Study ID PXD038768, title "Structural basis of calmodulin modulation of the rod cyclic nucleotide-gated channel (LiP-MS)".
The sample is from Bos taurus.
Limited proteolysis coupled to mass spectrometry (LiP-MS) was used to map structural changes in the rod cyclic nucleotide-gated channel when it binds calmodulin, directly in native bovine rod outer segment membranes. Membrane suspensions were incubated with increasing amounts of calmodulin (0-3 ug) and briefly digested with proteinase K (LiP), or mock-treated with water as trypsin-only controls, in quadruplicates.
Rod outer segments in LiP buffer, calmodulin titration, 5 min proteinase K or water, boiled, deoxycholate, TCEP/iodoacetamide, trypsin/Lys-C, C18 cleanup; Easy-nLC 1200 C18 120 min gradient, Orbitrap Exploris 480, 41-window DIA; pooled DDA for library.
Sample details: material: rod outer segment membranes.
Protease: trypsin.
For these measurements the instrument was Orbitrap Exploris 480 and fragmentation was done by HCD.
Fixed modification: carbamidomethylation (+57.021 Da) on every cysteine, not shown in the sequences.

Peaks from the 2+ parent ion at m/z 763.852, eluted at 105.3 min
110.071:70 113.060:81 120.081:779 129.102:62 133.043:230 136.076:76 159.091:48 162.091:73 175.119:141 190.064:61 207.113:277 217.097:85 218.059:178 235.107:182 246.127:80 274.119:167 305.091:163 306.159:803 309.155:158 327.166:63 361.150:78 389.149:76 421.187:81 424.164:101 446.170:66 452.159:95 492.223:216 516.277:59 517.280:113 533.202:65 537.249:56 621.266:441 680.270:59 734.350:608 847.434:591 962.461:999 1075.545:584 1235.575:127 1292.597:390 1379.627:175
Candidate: FSGCLDLLEADMR 99%
Chemical formula: C64H103N17O22S2
Calculated mass: 1525.6905 Da
Share of listed intensity explained: 88%
Cleavages seen: 12 of 12
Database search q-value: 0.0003
Precursor neutral mass: 1525.689 Da
Residues whose order the peaks leave open: none
Fragment ions: y_1+ at 175.12 | y_2+ at 306.16 | y_3+ at 421.19 | y_4+ at 492.22 | y_5+ at 621.27 | y_6+ at 734.35 | y_7+ at 847.43 | y_8+ at 962.46 | y_9+ at 1075.55 | y_10+ at 1235.58 | y_11+ at 1292.60 | y_12+ at 1379.63 | b_2+ at 235.11 | b_4+ at 452.16 | b_6+ at 680.27 | b_2-H2O+ at 217.10 | b_3-H2O+ at 274.12 | a_2+ at 207.11 | a_4+ at 424.16 | internal GC-CO at 190.06 | internal GC at 218.06 | internal SGC at 305.09 | internal CLD at 389.15 | internal GCLD at 446.17 | imm. F at 120.08 | imm. C(cam) at 133.04